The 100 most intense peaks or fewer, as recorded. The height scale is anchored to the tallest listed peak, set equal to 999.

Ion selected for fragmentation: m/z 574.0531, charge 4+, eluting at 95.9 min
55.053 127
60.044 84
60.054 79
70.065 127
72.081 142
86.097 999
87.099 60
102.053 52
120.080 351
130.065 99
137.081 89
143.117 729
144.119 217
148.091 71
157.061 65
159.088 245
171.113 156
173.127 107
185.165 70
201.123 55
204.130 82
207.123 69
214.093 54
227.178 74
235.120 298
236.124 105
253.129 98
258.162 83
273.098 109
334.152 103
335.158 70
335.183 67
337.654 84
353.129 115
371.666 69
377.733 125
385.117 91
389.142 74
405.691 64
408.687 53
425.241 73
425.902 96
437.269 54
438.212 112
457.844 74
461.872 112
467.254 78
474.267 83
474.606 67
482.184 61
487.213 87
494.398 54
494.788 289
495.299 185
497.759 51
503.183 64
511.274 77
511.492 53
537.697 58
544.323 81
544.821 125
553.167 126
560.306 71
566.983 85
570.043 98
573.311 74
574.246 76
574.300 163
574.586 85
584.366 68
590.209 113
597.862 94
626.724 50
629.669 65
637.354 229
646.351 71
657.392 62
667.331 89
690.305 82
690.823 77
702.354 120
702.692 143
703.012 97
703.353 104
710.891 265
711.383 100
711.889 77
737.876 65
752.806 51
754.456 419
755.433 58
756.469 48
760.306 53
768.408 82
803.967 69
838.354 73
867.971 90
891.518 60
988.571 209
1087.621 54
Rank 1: GISDWNSLFWVPHPGGAAILR, 99%
Monoisotopic mass: 2292.1804 Da
Precursor error: +1.3 ppm
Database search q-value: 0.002
Cleavage: one end was not made by the enzyme
Peaks accounted for:
| m/z | ion |
|---|---|
| 60.04 | S immonium |
| 70.07 | P immonium |
| 72.08 | V immonium |
| 86.10 | L/I immonium |
| 87.10 | L/I immonium M+1 |
| 120.08 | F immonium |
| 143.12 | a2 |
| 144.12 | a2 M+1 |
| 171.11 | b2 |
| 173.13 | internal IS-CO |
| 201.12 | internal IS |
| 207.12 | internal PH-CO |
| 235.12 | internal PH |
| 236.12 | internal PH M+1 |
| 334.15 | internal FW |
| 377.73 | y8 2+ |
| 389.14 | internal SDW |
| 425.24 | y12 3+ |
| 474.27 | y13 3+ |
| 474.61 | y13 3+ M+1 |
| 494.79 | y10 2+ |
| 544.32 | y11 2+ |
| 637.35 | y12 2+ |
| 657.39 | y7 |
| 710.89 | y13 2+ |
| 754.46 | y8 |
| 867.97 | y16 2+ |
| 891.52 | y9 |
| 988.57 | y10 |
| 1087.62 | y11 |

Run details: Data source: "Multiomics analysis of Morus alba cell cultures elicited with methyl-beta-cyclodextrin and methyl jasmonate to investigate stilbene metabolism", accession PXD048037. Species: Morus alba. Sample details: material: suspension culture cells; extract: total protein, phenol extraction, tryptic digest; time: 72 h. The digest was prepared with trypsin. Setup: 6550 iFunnel Q-TOF LC/MS, CID.